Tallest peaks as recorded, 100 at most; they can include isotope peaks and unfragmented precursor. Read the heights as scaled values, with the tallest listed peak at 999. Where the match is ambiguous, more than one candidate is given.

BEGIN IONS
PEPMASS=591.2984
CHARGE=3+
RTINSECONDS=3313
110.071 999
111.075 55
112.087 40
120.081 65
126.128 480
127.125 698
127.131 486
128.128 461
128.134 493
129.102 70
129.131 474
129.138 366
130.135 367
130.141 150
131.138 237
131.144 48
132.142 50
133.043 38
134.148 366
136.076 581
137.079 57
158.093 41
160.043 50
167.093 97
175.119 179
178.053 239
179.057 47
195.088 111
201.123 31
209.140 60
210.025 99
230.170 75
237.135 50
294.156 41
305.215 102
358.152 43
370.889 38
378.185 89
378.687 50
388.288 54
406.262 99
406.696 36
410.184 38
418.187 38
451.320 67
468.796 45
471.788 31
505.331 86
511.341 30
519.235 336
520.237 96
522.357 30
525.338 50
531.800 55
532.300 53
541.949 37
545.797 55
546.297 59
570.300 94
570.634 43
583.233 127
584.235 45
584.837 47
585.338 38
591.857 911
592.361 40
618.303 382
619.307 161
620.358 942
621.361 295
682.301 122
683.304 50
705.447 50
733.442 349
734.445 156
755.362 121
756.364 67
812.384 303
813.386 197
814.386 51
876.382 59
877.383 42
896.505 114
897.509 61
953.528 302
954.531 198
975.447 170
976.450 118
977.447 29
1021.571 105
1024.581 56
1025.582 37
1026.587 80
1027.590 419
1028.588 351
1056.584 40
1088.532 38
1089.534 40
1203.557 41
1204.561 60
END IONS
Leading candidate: (tmtpro)-TVDIYGHVTC(cam)M(ox)R [confident]
Molecular formula: C69[13C]7H123N19[15N]2O23S2
Calculated mass: 1770.8718 Da
Share of listed intensity explained: 79%
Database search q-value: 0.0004
Neutral mass: 1770.873 Da
Order taken from the database: T9-M11
Fragment matches:
110.071	immonium H
620.358	b3
127.125	reporter
136.076	immonium Y
128.134	reporter
127.131	reporter
126.128	reporter
129.131	reporter
128.128	reporter
618.303	y5-CH4SO
130.135	reporter
129.138	reporter
134.148	reporter
733.442	b4
519.235	y4-CH4SO
812.384	y7-CH4SO
953.528	b6
621.361	b3 isotope
131.138	reporter
954.531	b6 isotope
813.386	y7-CH4SO isotope
175.119	y1
975.447	y8-CH4SO
619.307	y5-CH4SO isotope
734.445	b4 isotope
130.141	reporter
583.233	y4
682.301	y5
755.362	y6-CH4SO
976.450	y8-CH4SO isotope
896.505	b5
195.088	GH internal
305.215	tag ion
406.262	b1
167.093	GH-CO internal
520.237	y4-CH4SO isotope
378.185	y6-CH4SO++
505.331	b2
756.364	y6-CH4SO isotope
897.509	b5 isotope
209.140	HV-CO internal
1204.561	y10-CH4SO isotope
546.297	b7++ isotope
876.382	y7
137.079	immonium Y isotope
111.075	immonium H isotope
545.797	b7++
814.386	y7-CH4SO 2nd isotope
132.142	reporter
705.447	a4
683.304	y5 isotope
237.135	HV internal
378.687	y6-CH4SO++ isotope
131.144	reporter
584.235	y4 isotope
358.152	YGH internal
877.383	y7 isotope
158.093	y1-NH3
1203.557	y10-CH4SO
294.156	GHV internal
112.087	immonium R-NH3
1089.534	y9-CH4SO isotope
418.187	y3-CH4SO
133.043	immonium C(cam)
410.184	y6++
1088.532	y9-CH4SO
201.123	VT internal
977.447	y8-CH4SO 2nd isotope

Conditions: Species listed for the study: Acyrthosiphon pisum and Mus musculus. The sample: material: tissue membrane protein fraction (pooled TMT mix of six tissues); tmt channels: kidney, heart, brain, liver, brown adipose tissue, white adipose tissue (2 replicates each), tissue mixture; extract: SDC-ACE enriched de-palmitoylated peptides; method: TMTpro labelling, high pH RP fractionation, Orbitrap Exploris 480, HCD; fraction: high pH fraction 04. Digestion enzyme: trypsin. The spectra were recorded with HCD fragmentation.